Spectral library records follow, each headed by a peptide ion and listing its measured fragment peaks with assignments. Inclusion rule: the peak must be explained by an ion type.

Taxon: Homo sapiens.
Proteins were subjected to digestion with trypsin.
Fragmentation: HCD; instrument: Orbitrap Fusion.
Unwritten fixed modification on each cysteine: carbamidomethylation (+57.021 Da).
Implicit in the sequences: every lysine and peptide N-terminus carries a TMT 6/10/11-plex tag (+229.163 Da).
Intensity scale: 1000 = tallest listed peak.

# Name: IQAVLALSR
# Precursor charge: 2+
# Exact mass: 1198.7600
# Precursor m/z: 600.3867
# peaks
158.0918 <74> "y1-NH3",
175.1184 <311> "y1",
230.1691 <1000> "whole tag",
245.1241 <86> "y2-NH3",
315.2568 <120> "a1",
343.2543 <124> "b1",
471.3095 <137> "b2",
542.3499 <161> "b3",
613.4204 <127> "a4",
641.4157 <809> "b4",
729.4568 <107> "y7",
754.4958 <151> "b5",
825.5378 <172> "b6",
857.5156 <232> "y8"
END
ID confidence: very strong

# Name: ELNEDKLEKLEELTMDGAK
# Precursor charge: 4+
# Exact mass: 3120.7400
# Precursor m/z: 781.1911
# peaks
230.1696 <905> "whole tag",
376.2743 <1000> "y1",
447.3110 <164> "y2",
504.3322 <435> "y3",
619.3578 <266> "y4",
720.0791 <166> "b12+++",
750.3986 <146> "y5",
757.7746 <73> "b13+++",
791.4531 <72> "b14+++",
830.4062 <124> "b5",
851.4538 <94> "y6",
873.4786 <161> "b16+++"
END
ID confidence: very strong

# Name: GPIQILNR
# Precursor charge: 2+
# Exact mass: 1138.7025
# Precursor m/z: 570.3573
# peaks
158.0920 <179> "y1-NH3",
175.1182 <968> "y1",
230.1693 <930> "whole tag",
259.1954 <119> "a1",
272.1351 <225> "y2-NH3",
287.1910 <270> "b1",
339.2014 <123> "internal PIQ",
402.2433 <87> "y3",
469.3341 <141> "a3",
497.3267 <351> "b3",
561.8430 <94> "precursor-NH3++",
625.3840 <1000> "b4",
643.3883 <127> "y5",
710.4737 <140> "a5",
738.4672 <416> "b5",
756.4748 <100> "y6",
851.5587 <162> "b6",
853.5245 <249> "y7",
965.5876 <93> "b7"
END
ID confidence: very strong

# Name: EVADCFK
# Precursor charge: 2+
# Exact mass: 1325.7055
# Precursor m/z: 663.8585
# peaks
120.0806 <49> "Imm-F",
133.0429 <25> "Imm-C(cam)",
230.1695 <1000> "whole tag",
331.2166 <246> "a1",
347.1015 <21> "internal ADC",
359.2117 <581> "b1",
376.2743 <310> "y1",
430.2853 <129> "a2",
458.2802 <281> "b2",
501.3246 <36> "a3",
523.3412 <130> "y2",
529.3198 <122> "b3",
644.3442 <472> "b4",
654.8526 <38> "precursor-H2O++",
683.3748 <516> "y3",
776.3804 <82> "a5",
798.4022 <154> "y4",
804.3741 <170> "b5",
869.4384 <246> "y5",
923.4457 <71> "a6",
951.4405 <76> "b6",
968.5026 <206> "y6"
END
ID confidence: very strong

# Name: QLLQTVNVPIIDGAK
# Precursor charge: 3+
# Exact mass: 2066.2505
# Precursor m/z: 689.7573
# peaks
173.1282 <111> "internal TV-CO",
183.1487 <807> "internal PI-CO",
186.1233 <101> "internal VN-CO",
201.1229 <100> "internal TV",
211.1434 <521> "internal PI",
212.1026 <133> "internal QT-H2O",
214.1180 <147> "internal VN",
230.1125 <32> "internal QT",
230.1698 <297> "whole tag",
315.1661 <48> "internal TVN",
324.2288 <50> "internal PII",
330.2328 <41> "a1",
358.2274 <252> "b1",
376.2750 <358> "y1",
439.2543 <94> "internal PIID",
443.3154 <38> "a2",
447.3132 <150> "y2",
471.3122 <521> "b2",
471.7911 <67> "y7++",
504.3333 <1000> "y3",
556.3992 <34> "a3",
584.3957 <706> "b3",
619.3592 <783> "y4",
684.4561 <47> "a4",
712.4546 <628> "b4",
732.4435 <623> "y5",
785.5104 <71> "a5",
795.4901 <389> "b5-H2O",
813.5018 <496> "b5",
845.5261 <144> "y6",
884.5715 <37> "a6",
894.5604 <101> "b6-H2O",
912.5682 <231> "b6",
924.5723 <30> "y7-H2O",
942.5812 <818> "y7",
998.6215 <82> "a7",
1009.5930 <29> "b7-NH3",
1026.6122 <524> "b7",
1097.6830 <29> "a8",
1125.6843 <166> "b8"
END
ID confidence: very strong

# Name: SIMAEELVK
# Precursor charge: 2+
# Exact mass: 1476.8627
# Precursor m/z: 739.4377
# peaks
201.0868 <40> "internal AE",
230.1693 <1000> "whole tag",
289.2071 <140> "a1",
317.2009 <476> "b1",
376.2747 <551> "y1",
402.2907 <218> "a2",
430.2854 <381> "b2",
475.3429 <176> "y2",
533.3329 <94> "a3",
561.3271 <256> "b3",
588.4255 <176> "y3",
604.3633 <60> "a4",
632.3616 <208> "b4",
717.4706 <147> "y4",
730.4252 <50> "precursor-H2O++",
730.9270 <68> "precursor-NH3++",
761.4058 <268> "b5",
846.5102 <124> "y5",
862.4526 <78> "a6",
890.4482 <502> "b6",
917.5502 <171> "y6",
975.5399 <50> "a7",
1003.5344 <314> "b7",
1048.5854 <151> "y7",
1102.5975 <186> "b8",
1161.6610 <62> "y8"
END
ID confidence: very strong